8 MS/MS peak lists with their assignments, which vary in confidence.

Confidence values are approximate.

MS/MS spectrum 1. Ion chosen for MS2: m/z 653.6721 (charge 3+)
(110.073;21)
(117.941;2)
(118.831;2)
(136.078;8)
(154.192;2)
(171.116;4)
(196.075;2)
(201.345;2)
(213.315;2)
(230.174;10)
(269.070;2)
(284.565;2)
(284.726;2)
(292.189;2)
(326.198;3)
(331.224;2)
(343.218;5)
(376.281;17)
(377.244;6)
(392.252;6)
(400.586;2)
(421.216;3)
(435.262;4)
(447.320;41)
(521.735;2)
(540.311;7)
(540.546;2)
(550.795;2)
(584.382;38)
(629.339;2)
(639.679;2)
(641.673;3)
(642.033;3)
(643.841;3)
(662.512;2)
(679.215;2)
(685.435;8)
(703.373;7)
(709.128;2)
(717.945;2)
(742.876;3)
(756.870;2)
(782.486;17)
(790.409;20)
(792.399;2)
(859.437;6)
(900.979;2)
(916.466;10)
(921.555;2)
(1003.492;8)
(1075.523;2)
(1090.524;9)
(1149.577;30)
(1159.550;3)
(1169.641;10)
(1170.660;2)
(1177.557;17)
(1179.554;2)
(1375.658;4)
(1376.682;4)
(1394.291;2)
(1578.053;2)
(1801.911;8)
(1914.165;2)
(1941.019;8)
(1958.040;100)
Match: [+229.1629]-FYYSS[-18.0106]GSSSPTHAK[+229.1629]
Estimated confidence: about even, 60%
Other possibilities: [+229.1629]-FYYSSGS[-18.0106]SSPTHAK[+229.1629], less likely, 20%; [+229.1629]-FYYSSGSS[-18.0106]SPTHAK[+229.1629], less likely, 10%
The site of the modification is ambiguous.
Fragment assignments (best match):
y(1): 376.281
y(2): 447.320
y(3): 584.382
y(4): 685.435
y(4)²⁺: 343.218
y(5): 782.486
y(6)²⁺: 435.262
y(10): 1169.641
b(1): 377.244
b(2): 540.311
b(3): 703.373
b(4): 790.409
b(5): 859.437
b(7): 1003.492
b(8): 1090.524
b(9): 1177.557
b(11): 1375.658
b(12)²⁺: 756.870
b(9)-H2O: 1159.550
imm. H: 110.073
imm. Y: 136.078
cleaved tag: 230.174

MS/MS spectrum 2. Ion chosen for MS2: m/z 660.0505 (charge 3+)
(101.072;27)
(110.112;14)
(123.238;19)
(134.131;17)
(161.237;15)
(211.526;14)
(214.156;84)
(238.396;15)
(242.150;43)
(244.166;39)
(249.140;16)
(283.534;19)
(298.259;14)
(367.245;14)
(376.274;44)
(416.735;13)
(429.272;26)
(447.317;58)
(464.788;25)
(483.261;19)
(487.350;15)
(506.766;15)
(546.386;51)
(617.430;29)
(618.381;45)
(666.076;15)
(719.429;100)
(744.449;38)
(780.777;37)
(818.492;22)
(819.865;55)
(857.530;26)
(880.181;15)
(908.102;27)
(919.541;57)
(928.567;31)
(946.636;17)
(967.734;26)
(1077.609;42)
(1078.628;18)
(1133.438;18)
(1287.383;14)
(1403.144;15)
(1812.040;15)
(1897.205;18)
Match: K[+229.1629]SEIGIAMGSGTAVAK[+229.1629]
Estimated confidence: more likely than not, 65%
Other possibilities: [+229.1629]-KSEIGIAMGSGTAVAK[+229.1629], less likely, 30%
The site of the modification is ambiguous.
Fragment assignments (best match):
y(1): 376.274
y(2): 447.317
y(3): 546.386
y(4): 617.430
y(8): 919.541
b(5): 744.449
b(6): 857.530
b(6)²⁺: 429.272
b(7): 928.567
b(7)²⁺: 464.788
int. GIA: 242.150

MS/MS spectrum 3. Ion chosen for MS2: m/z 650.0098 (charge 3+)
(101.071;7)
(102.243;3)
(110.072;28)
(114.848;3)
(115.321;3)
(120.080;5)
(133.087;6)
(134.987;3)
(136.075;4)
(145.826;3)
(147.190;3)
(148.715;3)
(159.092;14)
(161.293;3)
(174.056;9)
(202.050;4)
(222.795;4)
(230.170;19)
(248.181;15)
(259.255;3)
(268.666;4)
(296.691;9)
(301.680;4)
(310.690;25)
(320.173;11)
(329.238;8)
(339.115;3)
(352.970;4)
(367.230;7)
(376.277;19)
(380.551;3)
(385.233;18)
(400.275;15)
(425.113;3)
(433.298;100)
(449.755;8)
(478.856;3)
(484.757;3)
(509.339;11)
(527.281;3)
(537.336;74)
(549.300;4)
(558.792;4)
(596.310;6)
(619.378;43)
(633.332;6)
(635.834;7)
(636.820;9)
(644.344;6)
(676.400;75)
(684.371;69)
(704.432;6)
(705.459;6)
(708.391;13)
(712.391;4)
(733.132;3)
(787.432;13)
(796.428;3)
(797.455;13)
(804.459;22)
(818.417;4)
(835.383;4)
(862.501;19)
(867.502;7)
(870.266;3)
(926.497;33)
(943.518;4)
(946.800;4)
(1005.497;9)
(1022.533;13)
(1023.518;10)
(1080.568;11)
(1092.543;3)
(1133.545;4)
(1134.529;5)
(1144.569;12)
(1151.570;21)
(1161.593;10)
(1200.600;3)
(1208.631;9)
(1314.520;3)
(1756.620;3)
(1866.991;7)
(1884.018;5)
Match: [+229.1629]-VAHM[+15.9949]IEW[+31.9898]QGWGK[+229.1629]
Estimated confidence: highly likely, 90%
Other possibilities: n/a
Fragment assignments:
y(1): 376.277
y(2): 433.298
y(3): 619.378
y(4): 676.400
y(5): 804.459
y(6): 1022.533
y(7): 1151.570
b(1): 329.238
b(2): 400.275
b(3): 537.336
b(4): 684.371
b(5): 797.455
b(6): 926.497
b(7): 1144.569
b(8)²⁺: 636.820
y(3)-NH3²⁺: 301.680
y(5)-NH3: 787.432
y(6)-NH3: 1005.497
b(6)-CH4SO: 862.501
b(7)-CH4SO: 1080.568
b(8)-CH4SO: 1208.631
a(3): 509.339
imm. Q: 101.071
imm. H: 110.072
imm. W: 159.092
cleaved tag: 230.170

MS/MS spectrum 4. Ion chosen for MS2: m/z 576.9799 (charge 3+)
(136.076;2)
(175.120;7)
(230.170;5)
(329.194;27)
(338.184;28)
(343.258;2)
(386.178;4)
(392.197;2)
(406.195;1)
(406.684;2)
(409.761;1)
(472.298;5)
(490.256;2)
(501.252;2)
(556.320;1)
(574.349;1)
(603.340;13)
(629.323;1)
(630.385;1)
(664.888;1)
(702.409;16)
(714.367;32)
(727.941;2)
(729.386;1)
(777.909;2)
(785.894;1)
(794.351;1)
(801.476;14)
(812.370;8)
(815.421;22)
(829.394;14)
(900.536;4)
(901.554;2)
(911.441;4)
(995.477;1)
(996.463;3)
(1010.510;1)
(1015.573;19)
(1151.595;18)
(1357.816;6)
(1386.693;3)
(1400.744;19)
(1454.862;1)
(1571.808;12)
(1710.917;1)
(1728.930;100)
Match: [+229.1629]-LEMVVVN[+0.9840]GRGDGPR
Estimated confidence: almost certain, 99%
Other possibilities: n/a
Fragment assignments:
y(1): 175.120
y(3): 329.194
y(7): 714.367
y(8): 829.394
y(12)²⁺: 629.323
y(13): 1386.693
b(1): 343.258
b(2): 472.298
b(3): 603.340
b(4): 702.409
b(5): 801.476
b(7): 1015.573
b(11): 1400.744
b(12)²⁺: 729.386
b(13)²⁺: 777.909
y(8)-NH3: 812.370
y(8)-H2O²⁺: 406.195
y(8)-NH3²⁺: 406.684
y(9)-NH3: 911.441
y(10)-NH3: 1010.510
parent: 1728.930
int. N[+0.9840]GRG: 386.178
cleaved tag: 230.170

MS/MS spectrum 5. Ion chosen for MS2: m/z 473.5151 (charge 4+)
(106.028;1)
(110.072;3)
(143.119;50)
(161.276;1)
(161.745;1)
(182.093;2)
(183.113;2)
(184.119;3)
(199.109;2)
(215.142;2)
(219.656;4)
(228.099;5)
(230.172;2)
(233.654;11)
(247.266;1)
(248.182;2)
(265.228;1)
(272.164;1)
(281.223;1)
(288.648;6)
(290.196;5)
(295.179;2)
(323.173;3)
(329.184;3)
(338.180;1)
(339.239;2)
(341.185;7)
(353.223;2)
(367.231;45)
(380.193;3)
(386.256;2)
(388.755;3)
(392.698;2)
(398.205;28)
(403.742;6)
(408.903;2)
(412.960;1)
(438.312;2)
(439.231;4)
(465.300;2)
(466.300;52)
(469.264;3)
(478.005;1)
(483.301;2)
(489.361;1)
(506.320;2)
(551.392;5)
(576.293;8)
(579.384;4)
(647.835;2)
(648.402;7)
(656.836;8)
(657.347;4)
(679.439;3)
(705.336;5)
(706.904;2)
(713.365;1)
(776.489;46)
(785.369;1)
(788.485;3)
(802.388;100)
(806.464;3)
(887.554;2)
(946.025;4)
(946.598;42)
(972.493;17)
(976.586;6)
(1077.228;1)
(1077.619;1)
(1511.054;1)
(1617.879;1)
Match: [+229.1629]-HVLS[-18.0106]GTLGIPEHTYR
Estimated confidence: more likely than not, 70%
Other possibilities: [+229.1629]-HVLSGT[-18.0106]LGIPEHTYR, less likely, 20%
The site of the modification is ambiguous.
Fragment assignments (best match):
y(2): 338.180
y(3): 439.231
y(4): 576.293
y(4)²⁺: 288.648
y(5): 705.336
y(6): 802.388
y(8): 972.493
y(12)²⁺: 656.836
b(1): 367.231
b(1)²⁺: 184.119
b(2): 466.300
b(2)²⁺: 233.654
b(3): 579.384
b(3)²⁺: 290.196
b(4): 648.402
b(5)²⁺: 353.223
b(6): 806.464
b(6)²⁺: 403.742
b(8): 976.586
y(6)-NH3: 785.369
y(6)-H2O²⁺: 392.698
y(12)-H2O²⁺: 647.835
a(1): 339.239
a(3): 551.392
parent-NH3⁴⁺: 469.264
parent²⁺: 946.025
int. LS[-18.0106]: 183.113
int. TL: 215.142
int. S[-18.0106]GT: 228.099
int. GTL: 272.164
int. GTLG: 329.184
int. LS[-18.0106]GT: 341.185
imm. H: 110.072
cleaved tag: 230.172

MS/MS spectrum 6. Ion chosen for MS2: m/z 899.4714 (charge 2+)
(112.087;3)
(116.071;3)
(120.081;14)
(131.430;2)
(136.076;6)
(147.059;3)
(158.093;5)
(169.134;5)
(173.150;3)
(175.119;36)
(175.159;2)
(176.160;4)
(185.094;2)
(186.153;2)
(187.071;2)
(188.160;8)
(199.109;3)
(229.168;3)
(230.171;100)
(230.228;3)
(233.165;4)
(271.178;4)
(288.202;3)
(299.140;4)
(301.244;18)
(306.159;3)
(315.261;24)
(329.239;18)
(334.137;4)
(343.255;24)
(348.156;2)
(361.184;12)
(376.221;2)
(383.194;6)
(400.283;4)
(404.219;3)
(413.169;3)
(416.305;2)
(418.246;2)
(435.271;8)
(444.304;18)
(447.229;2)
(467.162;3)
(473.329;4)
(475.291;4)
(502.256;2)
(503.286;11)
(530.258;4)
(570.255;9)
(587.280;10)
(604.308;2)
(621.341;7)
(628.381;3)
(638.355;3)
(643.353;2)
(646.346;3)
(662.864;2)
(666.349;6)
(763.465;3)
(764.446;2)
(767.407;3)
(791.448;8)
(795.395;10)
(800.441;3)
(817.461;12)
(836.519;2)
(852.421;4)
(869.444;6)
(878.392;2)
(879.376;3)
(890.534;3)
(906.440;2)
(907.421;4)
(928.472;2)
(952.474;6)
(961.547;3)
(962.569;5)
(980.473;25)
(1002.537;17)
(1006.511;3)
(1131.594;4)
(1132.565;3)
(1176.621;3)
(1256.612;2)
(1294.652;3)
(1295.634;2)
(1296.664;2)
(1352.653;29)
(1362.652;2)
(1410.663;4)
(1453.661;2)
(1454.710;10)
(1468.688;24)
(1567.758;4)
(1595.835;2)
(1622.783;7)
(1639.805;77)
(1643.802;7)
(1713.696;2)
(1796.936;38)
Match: [+229.1629]-VC[+71.0371]YEGQPVGEFIR via the M+1 peak
Estimated confidence: highly likely, 90%
Other possibilities: n/a
Fragment assignments:
y(1): 175.119
y(2): 288.202
y(3): 435.271
y(5): 621.341
y(7): 817.461
y(9): 1002.537
y(10): 1131.594
y(11): 1294.652
y(12): 1468.688
b(1): 329.239
b(2): 503.286
b(3): 666.349
b(4): 795.395
b(5): 852.421
b(6): 980.473
b(10): 1362.652
b(12): 1622.783
y(1)-NH3: 158.093
y(2)-NH3: 271.178
y(3)-NH3: 418.246
y(5)-NH3: 604.308
y(7)-NH3: 800.441
y(8)-NH3: 928.472
a(1): 301.244
a(2): 475.291
a(3): 638.355
a(6): 952.474
int. PVGE: 383.194
int. C[+71.0371]YE: 467.162
int. PVGEF: 530.258
imm. R-NH3: 112.087
imm. F: 120.081
imm. Y: 136.076
cleaved tag: 230.171

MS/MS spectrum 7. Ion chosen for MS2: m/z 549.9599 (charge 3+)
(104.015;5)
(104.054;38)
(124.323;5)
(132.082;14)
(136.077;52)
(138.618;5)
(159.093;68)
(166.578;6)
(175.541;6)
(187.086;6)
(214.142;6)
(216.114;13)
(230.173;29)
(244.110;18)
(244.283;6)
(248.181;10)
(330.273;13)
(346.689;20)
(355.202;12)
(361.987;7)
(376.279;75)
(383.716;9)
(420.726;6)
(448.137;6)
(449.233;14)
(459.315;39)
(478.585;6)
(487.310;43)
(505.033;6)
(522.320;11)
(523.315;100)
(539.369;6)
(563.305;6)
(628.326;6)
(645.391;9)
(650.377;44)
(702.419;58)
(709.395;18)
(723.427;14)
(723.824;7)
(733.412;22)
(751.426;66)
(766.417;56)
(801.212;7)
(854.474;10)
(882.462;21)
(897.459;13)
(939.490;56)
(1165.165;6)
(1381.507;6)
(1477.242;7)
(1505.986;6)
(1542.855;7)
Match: K[+229.1629]EYTMGWM[+15.9949]K[+229.1629]
Estimated confidence: highly likely, 95%
Other possibilities: n/a
Fragment assignments:
y(1): 376.279
y(2): 523.315
y(3): 709.395
y(3)²⁺: 355.202
y(4): 766.417
y(4)²⁺: 383.716
y(5): 897.459
y(5)²⁺: 449.233
b(2): 487.310
b(3): 650.377
b(4): 751.426
b(5): 882.462
b(6): 939.490
y(3)-NH3²⁺: 346.689
y(4)-CH4SO: 702.419
b(4)-H2O: 733.412
a(1): 330.273
a(2): 459.315
a(4): 723.427
a(5): 854.474
int. GW-CO: 216.114
int. GW: 244.110
imm. M: 104.054
imm. Y: 136.077
imm. W: 159.093
cleaved tag: 230.173

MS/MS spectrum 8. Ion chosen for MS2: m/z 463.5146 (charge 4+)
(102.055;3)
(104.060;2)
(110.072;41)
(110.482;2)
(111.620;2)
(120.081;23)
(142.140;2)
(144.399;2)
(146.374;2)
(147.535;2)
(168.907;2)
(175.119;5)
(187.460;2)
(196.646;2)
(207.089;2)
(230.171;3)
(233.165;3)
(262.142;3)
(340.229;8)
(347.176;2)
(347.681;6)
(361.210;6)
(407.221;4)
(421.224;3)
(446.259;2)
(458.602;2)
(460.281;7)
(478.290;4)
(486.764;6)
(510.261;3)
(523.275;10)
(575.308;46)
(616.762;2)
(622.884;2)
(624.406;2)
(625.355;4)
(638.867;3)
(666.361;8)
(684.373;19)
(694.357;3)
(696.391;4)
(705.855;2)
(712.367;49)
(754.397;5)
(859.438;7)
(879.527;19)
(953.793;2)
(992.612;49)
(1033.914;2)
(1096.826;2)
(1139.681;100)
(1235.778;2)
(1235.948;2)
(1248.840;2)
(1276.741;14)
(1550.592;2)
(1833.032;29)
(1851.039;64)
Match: [+229.1629]-MVN[+0.9840]HFIAEFK[+229.1629]R
Estimated confidence: almost certain, 99%
Other possibilities: n/a
Fragment assignments:
y(1): 175.119
y(3)²⁺: 340.229
y(5): 879.527
y(6): 992.612
y(7): 1139.681
y(8): 1276.741
y(8)²⁺: 638.867
y(9)²⁺: 696.391
b(1): 361.210
b(2): 460.281
b(3): 575.308
b(4): 712.367
b(5): 859.438
b(6)²⁺: 486.764
b(4)-H2O: 694.357
b(4)-H2O²⁺: 347.681
a(4): 684.373
parent: 1851.039
imm. E: 102.055
imm. H: 110.072
imm. F: 120.081
cleaved tag: 230.171

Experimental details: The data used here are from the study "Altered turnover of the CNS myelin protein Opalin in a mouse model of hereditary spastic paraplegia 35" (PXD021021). The sample comes from Mus musculus. enzyme=trypsin. Recorded on LTQ Orbitrap Velos. Peaks come from MaxQuant's processed lists, in which most multiply charged fragments are given as 1+.